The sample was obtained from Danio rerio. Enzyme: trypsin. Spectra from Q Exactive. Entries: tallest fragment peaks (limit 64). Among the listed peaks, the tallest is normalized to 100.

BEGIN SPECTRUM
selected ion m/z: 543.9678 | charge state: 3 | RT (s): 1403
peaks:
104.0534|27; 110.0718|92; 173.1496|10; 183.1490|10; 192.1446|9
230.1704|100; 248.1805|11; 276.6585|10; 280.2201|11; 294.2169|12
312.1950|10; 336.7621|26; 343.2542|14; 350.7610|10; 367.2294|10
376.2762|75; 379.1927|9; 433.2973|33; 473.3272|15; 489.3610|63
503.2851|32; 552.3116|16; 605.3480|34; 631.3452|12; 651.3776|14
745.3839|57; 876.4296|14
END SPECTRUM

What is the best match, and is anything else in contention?
(+229.16)-LC(+57.02)QNMAGHLK(+229.16) (prob. 99%)

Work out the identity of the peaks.
376.28 y1 +K(+229.16) | 489.36 y2 +L | 343.25 b1 +(+229.16)-L | 503.29 b2 +C(+57.02) | 631.35 b3 +Q | 745.38 b4 +N | 876.43 b5 +M | 104.05 imm(M) | 110.07 imm(H) | 230.17 cleaved tag